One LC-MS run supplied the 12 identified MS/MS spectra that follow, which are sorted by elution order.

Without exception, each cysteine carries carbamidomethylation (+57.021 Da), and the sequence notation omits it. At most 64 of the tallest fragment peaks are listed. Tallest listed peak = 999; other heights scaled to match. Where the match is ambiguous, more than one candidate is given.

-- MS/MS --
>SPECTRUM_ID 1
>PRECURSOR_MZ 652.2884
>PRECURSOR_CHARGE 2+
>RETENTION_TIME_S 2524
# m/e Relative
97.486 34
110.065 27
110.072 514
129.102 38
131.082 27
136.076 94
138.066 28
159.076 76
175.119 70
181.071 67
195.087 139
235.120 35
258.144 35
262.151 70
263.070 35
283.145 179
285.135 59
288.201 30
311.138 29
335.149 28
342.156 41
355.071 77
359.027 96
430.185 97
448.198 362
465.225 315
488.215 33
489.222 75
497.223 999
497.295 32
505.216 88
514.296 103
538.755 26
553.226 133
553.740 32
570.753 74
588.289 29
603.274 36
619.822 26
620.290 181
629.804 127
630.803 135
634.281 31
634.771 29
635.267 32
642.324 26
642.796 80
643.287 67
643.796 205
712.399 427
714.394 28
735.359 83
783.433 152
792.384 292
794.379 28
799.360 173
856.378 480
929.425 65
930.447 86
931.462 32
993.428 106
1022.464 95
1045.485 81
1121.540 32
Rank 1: YFHGFVAM[+15.9949]CR (prob. 0.99)
Modifications: oxidation on M8 | Molecular formula: C59H82N16O14S2 | Calculated monoisotopic mass: 1302.5638 Da | Share of listed intensity explained: 65% | Organism: Homo sapiens
Peak annotations: 175.119 (y1); 335.149 (y2); 553.226 (y4); 799.360 (y6); 856.378 (y7); 993.428 (y8); 497.223 (y8++); 570.753 (y9++); 311.138 (b2); 448.198 (b3); 505.216 (b4); 489.222 (y4-CH4SO); 588.289 (y5-CH4SO); 635.267 (y5-NH3); 735.359 (y6-CH4SO); 792.384 (y7-CH4SO); 465.225 (y8-CH4SO++); 538.755 (y9-CH4SO++); 430.185 (b3-H2O); 634.281 (b5-H2O); 283.145 (a2); 620.290 (parent-CH4SO++); 643.287 (parent-H2O++); 195.087 (internal-HG); 285.135 (internal-FH); 342.156 (internal-FHG); 110.072 (imm. H); 136.076 (imm. Y)

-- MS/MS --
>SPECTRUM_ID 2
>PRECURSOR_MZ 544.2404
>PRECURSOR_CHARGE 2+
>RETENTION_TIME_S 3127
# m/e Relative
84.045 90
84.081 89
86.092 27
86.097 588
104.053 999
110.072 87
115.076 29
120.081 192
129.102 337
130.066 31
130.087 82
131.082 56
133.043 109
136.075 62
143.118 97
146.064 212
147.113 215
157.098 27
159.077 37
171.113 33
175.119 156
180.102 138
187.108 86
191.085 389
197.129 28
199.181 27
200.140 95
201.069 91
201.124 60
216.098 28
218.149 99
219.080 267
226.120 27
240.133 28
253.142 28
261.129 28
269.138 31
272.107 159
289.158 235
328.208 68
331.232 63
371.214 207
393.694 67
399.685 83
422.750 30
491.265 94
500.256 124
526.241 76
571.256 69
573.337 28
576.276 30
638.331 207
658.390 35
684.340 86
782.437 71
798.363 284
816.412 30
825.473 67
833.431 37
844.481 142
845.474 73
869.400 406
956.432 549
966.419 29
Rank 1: MSACFCLAK (prob. 0.99)
Modifications: only the fixed ones | Molecular formula: C45H74N12O13S3 | Calculated monoisotopic mass: 1086.4660 Da | Share of listed intensity explained: 66% | Organism: Homo sapiens
Peak annotations: 147.113 (y1); 218.149 (y2); 331.232 (y3); 491.265 (y4); 638.331 (y5); 798.363 (y6); 399.685 (y6++); 869.400 (y7); 956.432 (y8); 219.080 (b2); 129.102 (y1-H2O); 130.087 (y1-NH3); 200.140 (y2-H2O); 201.124 (y2-NH3); 201.069 (b2-H2O); 272.107 (b3-H2O); 191.085 (a2); 131.082 (internal-SA-CO); 159.077 (internal-SA); 84.081 (imm. K-NH3); 86.097 (imm. L/I); 104.053 (imm. M); 120.081 (imm. F); 133.043 (imm. C(cam))

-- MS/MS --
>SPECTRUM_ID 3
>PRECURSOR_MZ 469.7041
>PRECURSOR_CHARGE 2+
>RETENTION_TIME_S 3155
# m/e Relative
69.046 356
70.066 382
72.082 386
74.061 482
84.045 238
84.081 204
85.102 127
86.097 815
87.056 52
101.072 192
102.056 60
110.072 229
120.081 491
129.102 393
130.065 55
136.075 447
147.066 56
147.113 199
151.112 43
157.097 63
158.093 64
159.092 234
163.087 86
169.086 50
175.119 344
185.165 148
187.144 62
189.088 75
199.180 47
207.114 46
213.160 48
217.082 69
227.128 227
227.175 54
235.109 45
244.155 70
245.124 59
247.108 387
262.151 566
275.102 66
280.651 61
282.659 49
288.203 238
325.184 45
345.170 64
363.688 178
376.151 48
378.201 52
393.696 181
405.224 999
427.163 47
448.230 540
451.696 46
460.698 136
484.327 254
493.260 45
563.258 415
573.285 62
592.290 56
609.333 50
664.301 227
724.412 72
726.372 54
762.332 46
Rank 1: [-17.0265]-QYTDWSR (prob. 0.99)
Modifications: cyclisation to pyroglutamate on the N-terminus | Molecular formula: C42H55N11O14 | Calculated monoisotopic mass: 937.3930 Da | Share of listed intensity explained: 37% | Organism: Homo sapiens
Peak annotations: 175.119 (y1); 262.151 (y2); 448.230 (y3); 563.258 (y4); 664.301 (y5); 275.102 (b2); 376.151 (b3); 158.093 (y1-NH3); 245.124 (y2-NH3); 84.045 (a1); 247.108 (a2); 460.698 (parent-H2O++); 74.061 (imm. T); 101.072 (imm. Q); 136.075 (imm. Y); 159.092 (imm. W)

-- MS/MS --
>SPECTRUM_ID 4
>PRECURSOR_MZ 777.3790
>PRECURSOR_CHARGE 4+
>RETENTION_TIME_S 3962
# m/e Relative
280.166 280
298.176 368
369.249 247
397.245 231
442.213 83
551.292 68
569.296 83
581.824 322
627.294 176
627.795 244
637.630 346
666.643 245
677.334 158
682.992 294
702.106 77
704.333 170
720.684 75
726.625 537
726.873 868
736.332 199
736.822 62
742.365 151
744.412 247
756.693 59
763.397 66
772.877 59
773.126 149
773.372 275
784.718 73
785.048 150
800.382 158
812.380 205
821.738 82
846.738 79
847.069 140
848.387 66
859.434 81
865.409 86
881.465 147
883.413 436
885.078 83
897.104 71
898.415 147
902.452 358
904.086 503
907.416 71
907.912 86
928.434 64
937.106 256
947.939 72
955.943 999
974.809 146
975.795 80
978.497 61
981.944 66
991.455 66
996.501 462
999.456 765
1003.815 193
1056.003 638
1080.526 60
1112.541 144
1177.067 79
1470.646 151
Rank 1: PSLVGDGEGAILSPSQKPHICDHCSAAFR (prob. 0.99)
Modifications: only the fixed ones | Molecular formula: C132H208N40O43S2 | Calculated monoisotopic mass: 3105.4760 Da | Share of listed intensity explained: 63% | Organism: Homo sapiens
Peak annotations: 551.292 (y5); 848.387 (y7); 1470.646 (y12); 907.416 (y15++); 955.943 (y16++); 637.630 (y16+++); 999.456 (y17++); 666.643 (y17+++); 1056.003 (y18++); 704.333 (y18+++); 1112.541 (y19++); 784.718 (y21+++); 846.738 (y23+++); 885.078 (y24+++); 904.086 (y25+++); 937.106 (y26+++); 974.809 (y27+++); 1003.815 (y28+++); 298.176 (b3); 397.245 (b4); 569.296 (b6); 812.380 (b9); 883.413 (b10); 996.501 (b11); 898.415 (y15-H2O++); 280.166 (b3-H2O); 865.409 (b10-H2O); 978.497 (b11-H2O); 369.249 (a4); 772.877 (parent-H2O++++); 773.126 (parent-NH3++++); 773.372 (parent-NH3++++ M+1); 785.048 (y21+++ M+1); 847.069 (y23+++ M+1); 907.912 (y15++ M+1)

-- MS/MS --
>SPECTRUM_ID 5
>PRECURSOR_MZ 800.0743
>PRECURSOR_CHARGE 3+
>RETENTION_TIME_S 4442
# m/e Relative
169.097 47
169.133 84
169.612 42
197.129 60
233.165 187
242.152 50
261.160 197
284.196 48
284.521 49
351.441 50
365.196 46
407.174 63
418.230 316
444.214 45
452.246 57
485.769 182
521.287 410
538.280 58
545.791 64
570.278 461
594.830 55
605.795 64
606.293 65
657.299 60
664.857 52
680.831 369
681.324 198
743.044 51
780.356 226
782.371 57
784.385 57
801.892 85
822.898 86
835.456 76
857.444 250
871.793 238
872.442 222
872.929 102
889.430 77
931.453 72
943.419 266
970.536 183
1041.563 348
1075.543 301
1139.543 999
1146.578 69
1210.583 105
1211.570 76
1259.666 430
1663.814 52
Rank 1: LRVGSTDAGIAFAPVYSM[+15.9949]GAPSSK (prob. 0.90)
Modifications: oxidation on M18 | Molecular formula: C105H168N28O34S | Calculated monoisotopic mass: 2397.1998 Da | Share of listed intensity explained: 64% | Organism: Homo sapiens
Peak annotations: 418.230 (y4); 780.356 (y8); 943.419 (y9); 1139.543 (y11); 570.278 (y11++); 1210.583 (y12); 605.795 (y12++); 365.196 (b7++); 857.444 (b9); 970.536 (b10); 485.769 (b10++); 1041.563 (b11); 521.287 (b11++); 594.830 (b12++); 1259.666 (b13); 1075.543 (y11-CH4SO); 1146.578 (y12-CH4SO); 169.097 (internal-AP); 169.133 (internal-PV-CO); 197.129 (internal-PV); 242.152 (internal-AGI); 606.293 (y12++ M+1)

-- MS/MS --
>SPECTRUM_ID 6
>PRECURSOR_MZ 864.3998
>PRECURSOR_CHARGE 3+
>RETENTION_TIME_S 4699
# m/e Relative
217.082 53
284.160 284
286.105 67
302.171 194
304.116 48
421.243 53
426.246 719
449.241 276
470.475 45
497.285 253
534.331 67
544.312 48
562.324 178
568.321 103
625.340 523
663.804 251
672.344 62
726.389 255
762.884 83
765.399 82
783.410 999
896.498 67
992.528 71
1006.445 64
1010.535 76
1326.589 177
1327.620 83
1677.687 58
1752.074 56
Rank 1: STLFLSTDAGDEDGGDGGLGTGAAPGPR (prob. 0.90)
Modifications: none | Molecular formula: C107H167N31O44 | Calculated monoisotopic mass: 2590.1783 Da | Share of listed intensity explained: 84% | Organism: Homo sapiens
Peak annotations: 426.246 (y4); 497.285 (y5); 568.321 (y6); 625.340 (y7); 726.389 (y8); 783.410 (y9); 896.498 (y10); 1010.535 (y12); 302.171 (b3); 449.241 (b4); 562.324 (b5); 765.399 (y9-H2O); 992.528 (y12-H2O); 284.160 (b3-H2O); 544.312 (b5-H2O); 1677.687 (b18-H2O); 421.243 (a4); 534.331 (a5); 217.082 (internal-TD); 286.105 (internal-STD-H2O); 304.116 (internal-STD)

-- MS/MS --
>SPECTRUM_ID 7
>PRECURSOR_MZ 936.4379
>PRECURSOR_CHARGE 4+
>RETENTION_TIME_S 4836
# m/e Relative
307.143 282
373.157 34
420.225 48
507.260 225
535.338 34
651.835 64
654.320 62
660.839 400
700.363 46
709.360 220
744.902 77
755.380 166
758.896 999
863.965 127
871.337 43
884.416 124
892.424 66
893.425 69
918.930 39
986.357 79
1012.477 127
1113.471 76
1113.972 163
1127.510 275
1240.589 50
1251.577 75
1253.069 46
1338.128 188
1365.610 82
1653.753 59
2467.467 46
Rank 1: RSQGPVHITAGSEPVPIGEDEDDDLDQETFSICK isolated at M+1 (prob. 0.90)
Modifications: only the fixed ones | Molecular formula: C157H245N43O61S | Calculated monoisotopic mass: 3740.7112 Da | Share of listed intensity explained: 82% | Organism: Homo sapiens
Peak annotations: 307.143 (y2); 420.225 (y3); 507.260 (y4); 654.320 (y5); 755.380 (y6); 884.416 (y7); 1012.477 (y8); 1127.510 (y9); 1240.589 (y10); 1113.471 (y19++); 660.839 (b13++); 709.360 (b14++); 758.896 (b15++); 863.965 (b17++); 1251.577 (b24++); 1365.610 (b26++); 651.835 (b13-H2O++); 700.363 (b14-H2O++); 1113.972 (y19++ M+1)

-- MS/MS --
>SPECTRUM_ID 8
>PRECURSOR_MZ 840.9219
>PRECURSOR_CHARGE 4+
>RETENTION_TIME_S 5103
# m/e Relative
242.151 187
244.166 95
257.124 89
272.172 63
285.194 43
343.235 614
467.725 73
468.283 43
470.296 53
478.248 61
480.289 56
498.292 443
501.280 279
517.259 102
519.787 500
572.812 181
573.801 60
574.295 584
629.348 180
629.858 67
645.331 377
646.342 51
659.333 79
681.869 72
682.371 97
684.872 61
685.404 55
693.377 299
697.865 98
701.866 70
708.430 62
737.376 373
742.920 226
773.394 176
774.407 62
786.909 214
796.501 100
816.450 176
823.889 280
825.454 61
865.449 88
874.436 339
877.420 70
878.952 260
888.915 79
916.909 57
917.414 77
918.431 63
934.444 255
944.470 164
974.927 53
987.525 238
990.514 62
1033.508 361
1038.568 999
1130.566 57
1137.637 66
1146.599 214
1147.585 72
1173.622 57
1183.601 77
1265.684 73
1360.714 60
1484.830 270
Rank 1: [+43.0058]-LPNHDTNVVIQQAMPSPQSSSVITQAPSTNR (prob. 0.90)
Modifications: carbamylation on the N-terminus | Molecular formula: C140H230N44O50S | Calculated monoisotopic mass: 3359.6528 Da | Share of listed intensity explained: 37% | Organism: Homo sapiens
Peak annotations: 574.295 (y5); 645.331 (y6); 773.394 (y7); 874.436 (y8); 987.525 (y9); 1173.622 (y11); 786.909 (y15++); 878.952 (y17++); 944.470 (y18++); 934.444 (b8); 467.725 (b8++); 1033.508 (b9); 517.259 (b9++); 1146.599 (b10); 573.801 (b10++); 701.866 (b12++); 737.376 (b13++); 917.414 (b8-NH3)

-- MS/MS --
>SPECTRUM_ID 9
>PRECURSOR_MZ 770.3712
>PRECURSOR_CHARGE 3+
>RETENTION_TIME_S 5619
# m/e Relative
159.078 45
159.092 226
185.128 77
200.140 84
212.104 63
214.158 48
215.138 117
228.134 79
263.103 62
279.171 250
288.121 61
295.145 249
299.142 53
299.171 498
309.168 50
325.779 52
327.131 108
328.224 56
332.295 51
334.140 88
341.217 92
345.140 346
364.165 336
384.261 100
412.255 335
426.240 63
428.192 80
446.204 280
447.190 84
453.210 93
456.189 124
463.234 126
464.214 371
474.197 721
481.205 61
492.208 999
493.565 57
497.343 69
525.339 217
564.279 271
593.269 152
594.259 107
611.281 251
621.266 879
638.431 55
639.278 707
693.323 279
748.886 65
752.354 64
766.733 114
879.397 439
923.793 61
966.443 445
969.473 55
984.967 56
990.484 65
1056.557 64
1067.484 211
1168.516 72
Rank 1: AINILLEGN[+0.9840]SDTTSWETVGCK (prob. 0.98)
Modifications: deamidation on N9 | Molecular formula: C98H157N25O37S | Calculated monoisotopic mass: 2308.0893 Da | Share of listed intensity explained: 35% | Organism: Homo sapiens
Peak annotations: 364.165 (y3); 463.234 (y4); 564.279 (y5); 693.323 (y6); 879.397 (y7); 966.443 (y8); 1067.484 (y9); 185.128 (b2); 299.171 (b3); 412.255 (b4); 525.339 (b5); 446.204 (y4-NH3); 384.261 (a4); 497.343 (a5); 341.217 (internal-INI); 159.092 (imm. W)

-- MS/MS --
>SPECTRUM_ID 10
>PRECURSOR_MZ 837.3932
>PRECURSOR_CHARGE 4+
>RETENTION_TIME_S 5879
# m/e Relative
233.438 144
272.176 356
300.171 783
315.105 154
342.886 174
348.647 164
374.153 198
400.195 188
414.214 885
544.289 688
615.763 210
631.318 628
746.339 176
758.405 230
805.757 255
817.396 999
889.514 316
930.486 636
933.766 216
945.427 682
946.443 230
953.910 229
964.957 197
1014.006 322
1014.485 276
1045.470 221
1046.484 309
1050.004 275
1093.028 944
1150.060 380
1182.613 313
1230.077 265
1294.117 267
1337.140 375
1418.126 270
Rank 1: IWNVCSGACLSAVDAHSQ[+0.9840]VCSILWSPHYK (prob. 0.90)
Modifications: deamidation on Q18 | Molecular formula: C147H220N40O44S3 | Calculated monoisotopic mass: 3345.5369 Da | Share of listed intensity explained: 58% | Organism: Homo sapiens
Peak annotations: 544.289 (y4); 631.318 (y5); 817.396 (y6); 930.486 (y7); 964.957 (y16++); 1014.485 (y17++); 1050.004 (y18++); 1150.060 (y20++); 1230.077 (y21++); 1294.117 (y23++); 945.427 (y25+++); 300.171 (b2); 414.214 (b3); 400.195 (y6-H2O++); 272.176 (a2)

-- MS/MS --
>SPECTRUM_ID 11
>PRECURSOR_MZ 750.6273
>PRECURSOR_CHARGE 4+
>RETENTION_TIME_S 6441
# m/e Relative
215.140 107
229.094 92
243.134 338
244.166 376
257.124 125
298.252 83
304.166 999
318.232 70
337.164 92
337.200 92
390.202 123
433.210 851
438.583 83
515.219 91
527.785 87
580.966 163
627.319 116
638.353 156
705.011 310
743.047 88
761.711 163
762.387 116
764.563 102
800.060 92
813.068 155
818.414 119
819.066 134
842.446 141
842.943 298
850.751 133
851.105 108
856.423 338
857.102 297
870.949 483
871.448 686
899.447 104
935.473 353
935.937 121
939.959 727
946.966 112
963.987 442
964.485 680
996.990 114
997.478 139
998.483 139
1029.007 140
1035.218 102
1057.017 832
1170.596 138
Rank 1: [+43.0058]-FLELGNGLGEGEGPSSHPLGFHFPVHPK (prob. 0.90)
Modifications: carbamylation on the N-terminus | Molecular formula: C138H199N37O39 | Calculated monoisotopic mass: 2998.4726 Da | Share of listed intensity explained: 64% | Organism: Homo sapiens
Peak annotations: 244.166 (y2); 638.353 (y11++); 842.446 (y15++); 870.949 (y16++); 580.966 (y16+++); 935.473 (y17++); 963.987 (y18++); 1057.017 (y20++); 705.011 (y20+++); 761.711 (y22+++); 856.423 (y25+++); 899.447 (y26+++); 304.166 (b2); 433.210 (b3); 215.140 (internal-LE-CO); 229.094 (internal-GNG); 243.134 (internal-LE); 871.448 (y16++ M+1); 964.485 (y18++ M+1)

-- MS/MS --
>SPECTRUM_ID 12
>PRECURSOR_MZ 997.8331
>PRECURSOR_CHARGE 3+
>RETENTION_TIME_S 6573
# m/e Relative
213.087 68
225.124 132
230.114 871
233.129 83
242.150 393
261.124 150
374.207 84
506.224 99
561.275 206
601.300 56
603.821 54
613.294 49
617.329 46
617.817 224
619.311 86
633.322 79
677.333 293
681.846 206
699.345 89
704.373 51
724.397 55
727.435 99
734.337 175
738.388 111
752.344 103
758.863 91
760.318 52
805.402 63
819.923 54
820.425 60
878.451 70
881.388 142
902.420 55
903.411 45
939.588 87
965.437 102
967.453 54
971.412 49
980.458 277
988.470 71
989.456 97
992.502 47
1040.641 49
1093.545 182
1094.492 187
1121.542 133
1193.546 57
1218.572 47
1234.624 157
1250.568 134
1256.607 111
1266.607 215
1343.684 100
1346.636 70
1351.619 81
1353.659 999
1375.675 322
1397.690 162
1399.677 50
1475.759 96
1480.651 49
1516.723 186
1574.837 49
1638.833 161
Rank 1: LQPGQVLHM[+15.9949]VNELYPYIVEFEEEAK (prob. 0.90)
Modifications: oxidation on M9 | Molecular formula: C137H207N31O42S | Calculated monoisotopic mass: 2990.4736 Da | Share of listed intensity explained: 52% | Organism: Homo sapiens
Peak annotations: 752.344 (y6); 881.388 (y7); 980.458 (y8); 1093.545 (y9); 1256.607 (y10); 1353.659 (y11); 677.333 (y11++); 1516.723 (y12); 758.863 (y12++); 1375.675 (y23++); 242.150 (b2); 617.329 (b11++); 681.846 (b12++); 1475.759 (b13); 738.388 (b13++); 1638.833 (b14); 819.923 (b14++); 734.337 (y6-H2O); 1343.684 (y23-CH4SO++); 225.124 (b2-NH3); 1574.837 (b14-CH4SO); 233.129 (internal-YP-CO); 261.124 (internal-YP); 374.207 (internal-LYP); 820.425 (b14++ M+1)

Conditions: Organism(s): Homo sapiens. Experimental condition: strain: U2OS; extract: His10-SUMO-2 conjugate purification (denaturing). Cleavage enzyme: trypsin. Ions fragmented via HCD.